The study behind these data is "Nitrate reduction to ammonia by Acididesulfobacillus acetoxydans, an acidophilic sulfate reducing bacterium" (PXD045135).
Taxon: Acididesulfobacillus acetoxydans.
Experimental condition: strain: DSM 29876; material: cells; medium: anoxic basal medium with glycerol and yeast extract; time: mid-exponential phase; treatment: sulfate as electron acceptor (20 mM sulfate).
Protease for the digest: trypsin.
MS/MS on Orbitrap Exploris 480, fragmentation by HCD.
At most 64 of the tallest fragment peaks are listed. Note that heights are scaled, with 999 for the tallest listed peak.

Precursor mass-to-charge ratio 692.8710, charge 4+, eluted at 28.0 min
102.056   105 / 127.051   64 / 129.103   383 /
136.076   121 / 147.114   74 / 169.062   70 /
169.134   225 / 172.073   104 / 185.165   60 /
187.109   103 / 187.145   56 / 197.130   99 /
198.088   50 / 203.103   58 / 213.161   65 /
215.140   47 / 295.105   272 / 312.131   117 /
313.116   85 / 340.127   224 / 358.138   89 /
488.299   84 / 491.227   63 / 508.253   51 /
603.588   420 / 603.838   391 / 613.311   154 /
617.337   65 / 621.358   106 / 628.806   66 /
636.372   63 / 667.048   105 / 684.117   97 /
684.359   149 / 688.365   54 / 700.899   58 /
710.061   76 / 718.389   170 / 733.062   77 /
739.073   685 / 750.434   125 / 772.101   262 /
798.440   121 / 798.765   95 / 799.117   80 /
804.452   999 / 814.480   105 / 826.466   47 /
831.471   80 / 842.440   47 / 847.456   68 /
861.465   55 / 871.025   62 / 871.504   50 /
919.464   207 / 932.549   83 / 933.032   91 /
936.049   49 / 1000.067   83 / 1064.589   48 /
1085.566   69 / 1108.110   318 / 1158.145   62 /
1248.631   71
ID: EGGNPVSEEELKVESVRNLLQEGKK
Est. probability: 99%
Not ruled out: -
Modified residues: none; Monoisotopic mass: 2767.4352 Da; Backbone bonds with an ion: 12 of 24; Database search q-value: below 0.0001; Protein: RNA polymerase sigma factor SigA (sigA, A0A8S0Y4Z0); Location: 16-40; Protein's organism: Acididesulfobacillus acetoxydans
Ion assignments:
102.056  a1
129.103  y1-H2O
147.114  y1
169.062  b2-H2O
169.134  internal PV-CO
172.073  internal GN
187.109  internal VS
197.130  internal PV
340.127  b4-H2O
358.138  b4
636.372  y11++
667.048  y17+++
688.365  prec-H2O++++
700.899  y12++
710.061  y18+++
739.073  y19+++
750.434  y13++
772.101  y20+++
804.452  y21+++
814.480  y14++
861.465  y23+++
871.025  y15++
1000.067  y17++
1064.589  y18++
1108.110  y19++
Probable co-eluting peptide: KLPQEFIDNYLTEGGARK (3+), giving y5 488.299, y6 617.337, y7 718.389, y8 831.471, b9 1085.566, b10 1248.631